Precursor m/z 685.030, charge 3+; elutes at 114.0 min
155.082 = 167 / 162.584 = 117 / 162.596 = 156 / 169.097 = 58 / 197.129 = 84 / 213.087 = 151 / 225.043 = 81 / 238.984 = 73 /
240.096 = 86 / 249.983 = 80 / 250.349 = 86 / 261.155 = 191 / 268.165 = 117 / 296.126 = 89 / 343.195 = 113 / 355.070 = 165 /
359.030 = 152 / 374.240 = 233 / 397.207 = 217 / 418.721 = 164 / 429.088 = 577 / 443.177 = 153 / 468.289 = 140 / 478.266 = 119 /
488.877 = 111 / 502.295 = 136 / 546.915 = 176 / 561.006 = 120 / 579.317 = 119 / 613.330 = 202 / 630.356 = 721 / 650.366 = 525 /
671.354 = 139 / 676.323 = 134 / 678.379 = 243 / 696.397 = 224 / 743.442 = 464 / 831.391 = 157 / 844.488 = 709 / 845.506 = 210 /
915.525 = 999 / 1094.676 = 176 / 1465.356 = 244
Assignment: GPLEVTVPDTEATIQQLNK
How sure: 99%
Calculated monoisotopic mass: 2052.0739 Da; From protein: Dual specificity protein phosphatase (LOC113111509, A0A6P6QFL9); Precursor neutral mass: 2052.068 Da; Residues whose order the peaks leave open: G1-P2, V5-V7, P8-E11, N18-K19
Fragment annotation: 155.082 b(2) | 197.129 int(VP) | 213.087 int(PD) | 261.155 y(2) | 268.165 b(3) | 343.195 int(TIQ) | 374.240 y(3) | 397.207 b(4) | 443.177 int(PDTE) | 478.266 b(5)-H2O | 502.295 y(4) | 579.317 b(6)-H2O | 613.330 y(5)-NH3 | 630.356 y(5) | 678.379 b(7)-H2O | 696.397 b(7) | 743.442 y(6) | 844.488 y(7) | 915.525 y(8)

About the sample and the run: The biological source of the sample is Carassius carassius. Experimental condition: material: brain; extract: phosphopeptides (TiO2 enrichment). The sample was digested using trypsin. The spectra were recorded on Q Exactive.